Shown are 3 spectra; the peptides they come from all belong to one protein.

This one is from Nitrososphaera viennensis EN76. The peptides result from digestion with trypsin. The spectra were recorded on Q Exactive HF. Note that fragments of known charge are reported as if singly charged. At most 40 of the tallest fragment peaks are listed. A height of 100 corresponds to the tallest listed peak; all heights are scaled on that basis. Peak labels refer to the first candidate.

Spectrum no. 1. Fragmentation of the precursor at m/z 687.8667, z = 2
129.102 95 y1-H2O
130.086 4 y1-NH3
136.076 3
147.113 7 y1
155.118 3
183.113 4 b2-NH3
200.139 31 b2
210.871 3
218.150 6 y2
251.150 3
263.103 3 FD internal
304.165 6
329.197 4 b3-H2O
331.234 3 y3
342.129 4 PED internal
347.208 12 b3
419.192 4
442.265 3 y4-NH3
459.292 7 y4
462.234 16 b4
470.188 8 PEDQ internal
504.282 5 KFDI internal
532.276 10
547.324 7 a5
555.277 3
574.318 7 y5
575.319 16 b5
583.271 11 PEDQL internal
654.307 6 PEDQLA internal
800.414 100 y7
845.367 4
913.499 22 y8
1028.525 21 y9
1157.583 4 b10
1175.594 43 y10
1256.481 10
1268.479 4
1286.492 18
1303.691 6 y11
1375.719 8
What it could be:
1. AKFDIPEDQLAK, 99%

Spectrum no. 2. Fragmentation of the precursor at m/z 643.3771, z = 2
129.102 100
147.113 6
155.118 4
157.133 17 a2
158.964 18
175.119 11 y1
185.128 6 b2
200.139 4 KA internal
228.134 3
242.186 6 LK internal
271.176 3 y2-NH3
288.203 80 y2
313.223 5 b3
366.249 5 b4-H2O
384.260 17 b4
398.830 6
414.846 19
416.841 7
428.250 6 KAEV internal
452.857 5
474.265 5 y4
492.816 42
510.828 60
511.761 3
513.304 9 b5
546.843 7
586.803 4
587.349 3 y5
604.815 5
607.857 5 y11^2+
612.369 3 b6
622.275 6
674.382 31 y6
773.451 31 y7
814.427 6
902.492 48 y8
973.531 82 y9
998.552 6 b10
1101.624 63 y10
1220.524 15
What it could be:
1. ALKAEVSLADIR, 99%

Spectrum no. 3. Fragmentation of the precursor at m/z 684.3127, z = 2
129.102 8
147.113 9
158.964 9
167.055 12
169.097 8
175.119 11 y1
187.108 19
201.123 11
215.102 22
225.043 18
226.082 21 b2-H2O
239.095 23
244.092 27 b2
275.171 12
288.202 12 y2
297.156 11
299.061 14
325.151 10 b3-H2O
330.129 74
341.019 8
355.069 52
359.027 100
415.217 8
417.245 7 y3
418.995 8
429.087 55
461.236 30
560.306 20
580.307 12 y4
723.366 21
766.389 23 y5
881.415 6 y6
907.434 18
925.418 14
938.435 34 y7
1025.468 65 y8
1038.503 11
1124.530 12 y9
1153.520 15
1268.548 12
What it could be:
1. ENVSGDWYELR, 99%

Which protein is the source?
A-type ATP synthase subunit A (atpA, A0A060HN08).

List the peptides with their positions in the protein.
ENVSGDWYELR (450-460), ALKAEVSLADIR (538-549), AKFDIPEDQLAK (560-571).

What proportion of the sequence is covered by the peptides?
Coverage by residue: 35 of 600 (6%).